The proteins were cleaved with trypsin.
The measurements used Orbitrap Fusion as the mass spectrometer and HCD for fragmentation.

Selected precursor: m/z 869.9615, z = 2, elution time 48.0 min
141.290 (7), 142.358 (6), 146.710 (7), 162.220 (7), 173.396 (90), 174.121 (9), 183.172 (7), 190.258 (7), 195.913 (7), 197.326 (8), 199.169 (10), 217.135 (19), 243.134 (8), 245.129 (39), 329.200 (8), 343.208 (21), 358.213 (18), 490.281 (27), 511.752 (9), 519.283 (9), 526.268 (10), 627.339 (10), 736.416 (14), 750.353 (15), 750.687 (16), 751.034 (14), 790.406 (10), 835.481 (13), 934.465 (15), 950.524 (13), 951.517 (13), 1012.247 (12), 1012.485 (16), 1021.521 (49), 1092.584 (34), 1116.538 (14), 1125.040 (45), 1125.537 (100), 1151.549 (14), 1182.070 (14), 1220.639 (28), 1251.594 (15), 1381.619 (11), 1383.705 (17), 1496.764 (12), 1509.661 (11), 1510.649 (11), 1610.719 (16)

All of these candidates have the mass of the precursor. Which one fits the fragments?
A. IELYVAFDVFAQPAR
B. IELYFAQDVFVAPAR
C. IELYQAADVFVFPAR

Answer: C (IELYQAADVFVFPAR). Match counts for b and y ions: 6 for A, 6 for B and 11 for C.

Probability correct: 99%
Marked peaks:
- 243.134: b2
- 343.208: y3
- 490.281: y4
- 519.283: b4
- 736.416: y6
- 835.481: y7
- 950.524: y8
- 1092.584: y10
- 1220.639: y11
- 1383.705: y12
- 1496.764: y13